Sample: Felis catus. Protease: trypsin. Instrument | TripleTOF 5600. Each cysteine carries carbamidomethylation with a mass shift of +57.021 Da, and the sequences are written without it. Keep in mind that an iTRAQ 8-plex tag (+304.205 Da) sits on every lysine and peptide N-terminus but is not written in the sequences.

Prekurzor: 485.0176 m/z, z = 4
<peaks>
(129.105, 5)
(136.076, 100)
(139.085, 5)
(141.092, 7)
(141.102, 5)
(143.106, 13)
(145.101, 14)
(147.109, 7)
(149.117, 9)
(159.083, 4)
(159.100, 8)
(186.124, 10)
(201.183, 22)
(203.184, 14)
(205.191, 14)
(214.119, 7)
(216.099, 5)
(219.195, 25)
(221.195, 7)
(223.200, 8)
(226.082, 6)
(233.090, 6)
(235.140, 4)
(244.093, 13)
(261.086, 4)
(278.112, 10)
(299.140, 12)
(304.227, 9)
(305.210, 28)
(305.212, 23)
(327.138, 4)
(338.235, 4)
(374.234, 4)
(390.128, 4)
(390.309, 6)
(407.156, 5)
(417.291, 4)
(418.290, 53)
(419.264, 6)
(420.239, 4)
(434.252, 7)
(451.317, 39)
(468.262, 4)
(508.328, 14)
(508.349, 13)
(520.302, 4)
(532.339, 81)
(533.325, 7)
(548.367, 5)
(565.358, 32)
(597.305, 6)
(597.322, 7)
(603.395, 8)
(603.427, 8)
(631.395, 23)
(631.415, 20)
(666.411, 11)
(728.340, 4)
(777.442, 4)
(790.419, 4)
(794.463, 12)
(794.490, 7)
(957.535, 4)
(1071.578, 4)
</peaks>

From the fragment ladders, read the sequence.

With a charge of 4+, the precursor at m/z 485.0176 amounts to 1936.041 Da as a neutral molecule.

We read the y series from the C-terminus, starting from water plus a proton (19.018):
y1 451.317: +432.299 = K(+304.21)
y2 508.349: +57.032 = G
y3 565.358: +57.009 = G
y4 666.411: +101.053 = T
How far from the last y ion to MH+? 1270.64 = a gap that this step does not resolve

b ions: N-terminus first, starting mass one proton (1.007):
b1 418.290: +417.283 = L/I with the terminal +304.21
b2 532.339: +114.049 = N
b3 631.415: +99.076 = V
b4 794.463: +163.048 = Y
b5 957.535: +163.072 = Y
b6 1071.578: +114.043 = N

Given the precursor mass, the b ion at 1071.578 and the y ion at 666.411 break bonds that are 200.07 apart: possibly A + E (order not shown)

These steps get as far as LNVYYN<200.07>TGGK, leaving the gaps open. Any L could be I.

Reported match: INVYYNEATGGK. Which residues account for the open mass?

The gap of 200.07 is EA, calculated 200.080.
Its calculated mass is 1936.052 Da, and the precursor gives 1936.041.

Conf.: almost certain, 99%
Fragment matches: 136.08 (Y immonium), 186.12 (int. NV-CO), 214.12 (int. NV), 216.10 (int. TGG), 226.08 (int. NE-H2O), 244.09 (int. NE), 278.11 (int. YN), 305.21 (whole tag), 390.31 (a1+), 407.16 (int. YNE), 418.29 (b1+), 451.32 (y1+), 508.35 (y2+), 532.34 (b2+), 565.36 (y3+), 631.42 (b3+), 666.41 (y4+), 777.44 (b4-NH3+), 794.46 (b4+), 957.54 (b5+), 1071.58 (b6+)